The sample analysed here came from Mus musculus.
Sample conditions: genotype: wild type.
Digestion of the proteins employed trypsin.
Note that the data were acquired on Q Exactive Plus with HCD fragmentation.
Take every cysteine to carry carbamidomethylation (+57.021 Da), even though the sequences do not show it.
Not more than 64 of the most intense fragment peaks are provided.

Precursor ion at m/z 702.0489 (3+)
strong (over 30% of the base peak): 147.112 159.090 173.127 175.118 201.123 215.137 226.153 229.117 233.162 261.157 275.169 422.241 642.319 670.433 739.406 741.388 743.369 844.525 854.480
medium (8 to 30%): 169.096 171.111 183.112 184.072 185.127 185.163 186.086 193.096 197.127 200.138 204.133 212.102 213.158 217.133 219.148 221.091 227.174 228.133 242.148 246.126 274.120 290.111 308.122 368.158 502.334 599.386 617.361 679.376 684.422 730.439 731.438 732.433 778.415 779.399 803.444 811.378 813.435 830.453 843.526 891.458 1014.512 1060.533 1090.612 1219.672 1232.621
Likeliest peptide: YGSIPKLLFACIVGYFAGK
Confidence: 99%
Modified residues: only the fixed ones | Chemical formula: C102H154N22O24S | Theoretical neutral mass: 2103.1227 Da | Precursor error: +1.0 ppm | Share of listed intensity explained: 31% | Backbone bonds with an ion: 11 of 18 | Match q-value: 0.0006 | Organism: Mus musculus | Neutral mass: 2103.125 Da | Order taken from the database: Y1-G2, I4-L8, F9-A10, G14-Y15
Matched peaks: y(1) at 147.112 | y(2) at 204.133 | y(3) at 275.169 | y(4) at 422.241 | y(6) at 642.319 | y(7) at 741.388 | y(8) at 854.480 | y(9) at 1014.512 | y(11) at 1232.621 | b(2) at 221.091 | b(3) at 308.122 | b(10) at 1090.612 | b(3)-H2O at 290.111 | a(2) at 193.096 | int GYF at 368.158 | int KLLF at 502.334 | int PKLLF at 599.386